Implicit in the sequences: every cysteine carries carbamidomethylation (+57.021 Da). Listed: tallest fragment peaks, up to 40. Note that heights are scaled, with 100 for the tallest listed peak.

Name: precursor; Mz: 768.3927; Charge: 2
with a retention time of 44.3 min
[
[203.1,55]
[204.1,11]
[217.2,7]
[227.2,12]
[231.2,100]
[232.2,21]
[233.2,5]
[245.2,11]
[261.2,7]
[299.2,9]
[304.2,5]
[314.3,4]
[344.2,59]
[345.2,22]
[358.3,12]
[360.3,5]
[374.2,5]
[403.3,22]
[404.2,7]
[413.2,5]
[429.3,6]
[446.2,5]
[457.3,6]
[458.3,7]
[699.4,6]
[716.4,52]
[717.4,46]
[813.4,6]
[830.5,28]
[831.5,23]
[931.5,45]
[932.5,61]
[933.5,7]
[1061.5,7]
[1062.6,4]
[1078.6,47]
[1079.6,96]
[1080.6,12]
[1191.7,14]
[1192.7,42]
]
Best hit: VMLLFTN[+0.9840]PTDVER
Estimated confidence: 0.85
Share of listed intensity explained: 61%
Fragment annotation: a2 203.1; b2 231.2; y2 304.2; b3 344.2; y3 403.3; y3 isotope 404.2; a4 429.3; b4 457.3; y6-NH3 699.4; y6 716.4; y7-H2O 813.4; y8 932.5; y8 isotope 933.5; y9-H2O 1061.5; y9 1079.6; y9 isotope 1080.6; y10 1192.7

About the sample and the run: Protease: trypsin. Spectra were acquired by HCD fragmentation. Fragments were measured at unit resolution, so match them within 0.5 m/z.